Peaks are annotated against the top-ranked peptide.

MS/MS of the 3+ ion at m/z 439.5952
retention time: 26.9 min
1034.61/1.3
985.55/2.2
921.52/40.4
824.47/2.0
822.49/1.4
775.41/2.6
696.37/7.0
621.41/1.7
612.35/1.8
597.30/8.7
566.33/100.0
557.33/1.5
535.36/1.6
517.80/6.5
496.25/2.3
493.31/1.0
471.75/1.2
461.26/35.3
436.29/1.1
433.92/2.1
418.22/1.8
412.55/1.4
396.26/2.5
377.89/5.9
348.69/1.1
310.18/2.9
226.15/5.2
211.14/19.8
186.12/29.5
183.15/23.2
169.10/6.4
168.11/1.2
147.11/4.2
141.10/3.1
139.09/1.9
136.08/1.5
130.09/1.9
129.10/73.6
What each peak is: 147.11 y1, 310.18 y2, 496.25 y3, 597.30 y4, 696.37 y5, 348.69 y5(2+), 824.47 y6, 921.52 y7, 461.26 y7(2+), 1034.61 y8, 517.80 y8(2+), 566.33 y9(2+), 377.89 y9(3+), 186.12 b2, 396.26 b4, 493.31 b5, 621.41 b6, 129.10 y1-H2O, 130.09 y1-NH3, 557.33 y9-H2O(2+), 168.11 b2-H2O, 169.10 b2-NH3, 433.92 parent-NH3(3+), 183.15 internal PL-CO, 211.14 internal PL, 226.15 internal KP, 436.29 internal KPLP, 535.36 internal PLPKV, 612.35 internal PKVTW, 775.41 internal PKVTWY, 136.08 imm(Y)
Top hit: GKPLPKVTWYK
How sure: 0.99
Mods: none; Measured neutral mass: 1315.764 Da

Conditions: Recorded for this sample: run type: standard. The method of fragmentation was HCD. Source: synthetic peptides.